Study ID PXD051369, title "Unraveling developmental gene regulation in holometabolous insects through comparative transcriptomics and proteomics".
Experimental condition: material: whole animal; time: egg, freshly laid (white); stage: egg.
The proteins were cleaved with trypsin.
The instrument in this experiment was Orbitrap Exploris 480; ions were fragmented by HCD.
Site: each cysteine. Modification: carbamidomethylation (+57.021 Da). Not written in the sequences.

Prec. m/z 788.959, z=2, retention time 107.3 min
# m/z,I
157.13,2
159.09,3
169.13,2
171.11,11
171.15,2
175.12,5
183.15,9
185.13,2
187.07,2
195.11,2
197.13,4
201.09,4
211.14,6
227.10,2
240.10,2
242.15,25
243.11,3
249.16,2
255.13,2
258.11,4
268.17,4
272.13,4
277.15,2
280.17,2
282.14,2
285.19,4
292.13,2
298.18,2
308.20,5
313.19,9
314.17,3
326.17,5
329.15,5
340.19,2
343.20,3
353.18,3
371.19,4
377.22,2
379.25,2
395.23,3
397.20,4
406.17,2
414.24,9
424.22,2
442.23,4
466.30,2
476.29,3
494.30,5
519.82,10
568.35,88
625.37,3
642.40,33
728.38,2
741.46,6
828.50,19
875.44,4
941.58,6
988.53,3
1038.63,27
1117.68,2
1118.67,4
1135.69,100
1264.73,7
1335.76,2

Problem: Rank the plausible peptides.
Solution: {"GLAAEPPISVPGLLSR": "secure"}

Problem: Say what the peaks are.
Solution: LA-CO internal 157.13, VP-CO internal 169.13, b2 171.11, y1 175.12, PI-CO internal 183.15, LA internal 185.13, PP internal 195.11, VP internal 197.13, AE internal 201.09, PI internal 211.14, EP internal 227.10, b3 242.15, PGL internal 268.17, AAE internal 272.13, PIS-H2O internal 280.17, a4 285.19, PIS internal 298.18, PPI internal 308.20, b4 313.19, PPIS internal 395.23, a5 414.24, b5-H2O 424.22, b5 442.23, PPISV internal 494.30, y10++ 519.82, y11++ 568.35, y6-NH3 625.37, y6 642.40, y7 741.46, y8 828.50, y9 941.58, y10 1038.63, y11-H2O 1117.68, y11-NH3 1118.67, y11 1135.69, y12 1264.73, y13 1335.76

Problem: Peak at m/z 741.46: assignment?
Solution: That peak, m/z 741.46, is y7: the last 7 residues (VPGLLSR), charge 1+.

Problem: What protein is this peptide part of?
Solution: long-chain-fatty-acid--CoA ligase (A0A8R2DND5), residues 72 to 87 (other genes whose proteins hold it: 4).

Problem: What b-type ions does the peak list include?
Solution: b2, b3, b4 and b5.

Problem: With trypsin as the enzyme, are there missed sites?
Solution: No site was missed.